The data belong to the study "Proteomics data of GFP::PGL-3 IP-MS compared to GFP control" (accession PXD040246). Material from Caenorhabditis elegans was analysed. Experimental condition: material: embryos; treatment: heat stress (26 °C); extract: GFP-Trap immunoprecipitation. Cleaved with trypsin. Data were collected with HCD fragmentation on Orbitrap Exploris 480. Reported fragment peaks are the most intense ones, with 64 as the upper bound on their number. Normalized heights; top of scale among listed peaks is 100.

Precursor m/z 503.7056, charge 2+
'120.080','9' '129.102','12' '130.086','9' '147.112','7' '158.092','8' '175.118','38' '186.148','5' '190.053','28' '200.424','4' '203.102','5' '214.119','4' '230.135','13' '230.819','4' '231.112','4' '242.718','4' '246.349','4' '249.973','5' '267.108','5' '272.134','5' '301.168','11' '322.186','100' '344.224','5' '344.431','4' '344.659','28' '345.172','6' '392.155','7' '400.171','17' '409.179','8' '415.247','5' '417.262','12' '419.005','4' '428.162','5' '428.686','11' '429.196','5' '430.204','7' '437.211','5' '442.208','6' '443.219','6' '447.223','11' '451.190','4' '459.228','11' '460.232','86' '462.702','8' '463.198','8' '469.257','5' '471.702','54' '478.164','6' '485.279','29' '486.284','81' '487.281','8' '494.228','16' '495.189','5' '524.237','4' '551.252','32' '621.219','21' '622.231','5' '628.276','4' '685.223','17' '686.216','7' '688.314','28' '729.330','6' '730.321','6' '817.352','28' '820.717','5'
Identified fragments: 322.186 y2, 471.702 prec-CH4SO++, 175.118 y1, 551.252 y4, 817.352 y6, 344.659 y5++, 190.053 b1, 688.314 y5, 621.219 b5-CH4SO, 400.171 y6-H2O++, 685.223 b5, 120.080 F immonium, 158.092 y1-NH3, 409.179 y6++, 392.155 b3-CH4SO, 428.162 a3, 437.211 y3, 495.189 prec-NH3++
Ranked matches:
  [Acetyl]-M[Oxidation]EHNDFR (prob. 99%)
Modified residues: acetylation on the N-terminus and oxidation on M1 | Monoisotopic mass: 1005.3974 Da | Share of listed intensity explained: 48% | Precursor neutral mass: 1005.397 Da | Order not fixed by the main ion series: none